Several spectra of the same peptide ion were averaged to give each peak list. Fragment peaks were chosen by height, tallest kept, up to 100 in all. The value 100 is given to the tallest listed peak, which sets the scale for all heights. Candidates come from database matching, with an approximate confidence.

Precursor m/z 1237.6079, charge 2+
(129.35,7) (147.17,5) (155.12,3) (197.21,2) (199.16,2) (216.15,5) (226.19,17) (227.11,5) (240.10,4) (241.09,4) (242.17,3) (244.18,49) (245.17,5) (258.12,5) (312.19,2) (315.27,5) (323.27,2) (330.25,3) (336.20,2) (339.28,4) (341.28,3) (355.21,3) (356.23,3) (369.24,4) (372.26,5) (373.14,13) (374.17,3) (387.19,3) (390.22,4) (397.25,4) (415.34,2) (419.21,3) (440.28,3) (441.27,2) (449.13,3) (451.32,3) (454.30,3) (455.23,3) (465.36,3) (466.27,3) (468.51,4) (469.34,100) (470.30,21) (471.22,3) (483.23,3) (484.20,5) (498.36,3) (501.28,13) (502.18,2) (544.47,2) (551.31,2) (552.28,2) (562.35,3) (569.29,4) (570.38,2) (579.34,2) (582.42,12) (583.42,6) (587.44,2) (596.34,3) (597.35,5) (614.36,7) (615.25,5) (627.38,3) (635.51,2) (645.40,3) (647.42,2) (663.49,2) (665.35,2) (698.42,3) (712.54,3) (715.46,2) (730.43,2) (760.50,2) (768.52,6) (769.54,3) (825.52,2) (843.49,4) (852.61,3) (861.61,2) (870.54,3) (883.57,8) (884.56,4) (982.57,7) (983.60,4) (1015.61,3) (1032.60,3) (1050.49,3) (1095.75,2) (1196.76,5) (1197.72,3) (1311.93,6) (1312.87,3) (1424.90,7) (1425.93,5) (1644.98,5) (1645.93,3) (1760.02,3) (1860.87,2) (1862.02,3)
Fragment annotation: y1 (147.17); a2 (216.15); b2-18 or y2-18 (226.19); b2 or y2 (244.18); y3 (315.27); b3-18 (355.21); y4 (372.26); b3 (373.14); b3 13C (374.17); y5-18 (451.32); y5 (469.34); y5 13C (470.30); b4-18 (483.23); b4-17 (484.20); b4 (501.28); b4 13C (502.18); y6 (582.42); y6 13C (583.42); b5-18 (596.34); b5-17 (597.35); b5 (614.36); b6-17 (698.42); b6 (715.46); y7 (768.52); y7 13C (769.54); b8-17 (870.54); y8 (883.57); y8 13C (884.56); y9 (982.57); y9 13C (983.60); b9-18 (1032.60); b9 (1050.49); y10 (1095.75); y11 (1196.76); y11 13C (1197.72); y13 (1424.90); y13 13C (1425.93); y15 (1644.98); y15 13C (1645.93); y16 (1760.02)
Leading candidate: NEEQLTDGYLDTIVDWIPGAPK
Assignment confidence: high, 99%
Molecular formula: C111H168N26O38
Calculated mass: 2473.2013 Da

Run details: Species: Zea mays. Fragmented using HCD. Fragment m/z values are accurate only to about 0.5.